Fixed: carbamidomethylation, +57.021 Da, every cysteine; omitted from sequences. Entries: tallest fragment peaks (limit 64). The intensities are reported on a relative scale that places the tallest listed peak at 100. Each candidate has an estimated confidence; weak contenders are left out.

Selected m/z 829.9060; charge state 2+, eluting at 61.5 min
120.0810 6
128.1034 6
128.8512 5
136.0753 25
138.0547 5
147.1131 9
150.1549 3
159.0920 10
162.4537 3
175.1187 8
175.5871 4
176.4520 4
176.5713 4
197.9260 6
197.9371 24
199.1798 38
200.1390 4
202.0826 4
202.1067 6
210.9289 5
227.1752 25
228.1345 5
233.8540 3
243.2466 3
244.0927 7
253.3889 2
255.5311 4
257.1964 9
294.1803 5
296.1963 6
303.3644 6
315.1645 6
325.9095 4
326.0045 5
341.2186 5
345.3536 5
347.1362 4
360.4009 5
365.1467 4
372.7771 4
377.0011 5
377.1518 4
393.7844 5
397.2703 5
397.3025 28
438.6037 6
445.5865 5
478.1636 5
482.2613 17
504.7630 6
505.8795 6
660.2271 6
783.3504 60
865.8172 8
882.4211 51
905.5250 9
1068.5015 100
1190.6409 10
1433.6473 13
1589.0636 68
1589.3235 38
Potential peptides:
  ILNSYWVGEDSTFK | 0.99
Modified residues: none; Molecular formula: C77H111N17O24; Mass error: -0.8 ppm; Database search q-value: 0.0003
Peak identities:
m/z 120.08: imm(F)
m/z 136.08: imm(Y)
m/z 147.11: y1
m/z 159.09: imm(W)
m/z 199.18: a2
m/z 200.14: int. LN-CO
m/z 202.08: int. NS
m/z 227.18: b2
m/z 228.13: int. LN
m/z 294.18: y2
m/z 315.16: int. LNS
m/z 341.22: b3
m/z 347.14: int. NSY-H2O
m/z 365.15: int. NSY
m/z 482.26: y4
m/z 783.35: y7
m/z 882.42: y8
m/z 1068.50: y9

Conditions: Sample source (organism): Schistosoma mansoni. Protein digestion was performed with trypsin. The instrument used was Q Exactive HF.